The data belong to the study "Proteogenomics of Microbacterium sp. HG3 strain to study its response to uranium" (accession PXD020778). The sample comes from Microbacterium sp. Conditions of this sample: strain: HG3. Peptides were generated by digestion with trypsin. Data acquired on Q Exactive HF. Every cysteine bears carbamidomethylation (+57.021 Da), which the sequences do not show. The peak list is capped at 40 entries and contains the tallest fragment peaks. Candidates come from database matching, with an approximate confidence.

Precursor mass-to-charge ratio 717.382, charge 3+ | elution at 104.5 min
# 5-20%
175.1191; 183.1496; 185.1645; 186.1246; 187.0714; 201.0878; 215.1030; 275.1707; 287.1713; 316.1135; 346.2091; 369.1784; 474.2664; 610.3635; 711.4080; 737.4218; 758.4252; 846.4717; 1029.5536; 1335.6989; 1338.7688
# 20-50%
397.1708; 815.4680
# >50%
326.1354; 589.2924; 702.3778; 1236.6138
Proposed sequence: (-17.03)-QVDAETGKPLVDVILDQAGAK
Confidence in the match: 0.99
Share of listed intensity explained: 85% | Backbone bonds with an ion: 11 of 20 | Precursor neutral mass: 2149.124 Da | Order taken from the database: Q1-D3, E5-K8, P9-V11, G19-K21
What each peak is: 186.1246 [internal GK], 187.0714 [internal DA], 201.0878 [internal AE], 215.1030 [internal VD], 275.1707 [y3], 287.1713 [internal TGK], 316.1135 [internal DAE], 326.1354 [b3], 346.2091 [y4], 369.1784 [a4], 397.1708 [b4], 474.2664 [y5], 589.2924 [y6], 702.3778 [y7], 815.4680 [y8], 1029.5536 [y10], 1236.6138 [b12], 1335.6989 [b13], 1338.7688 [y13]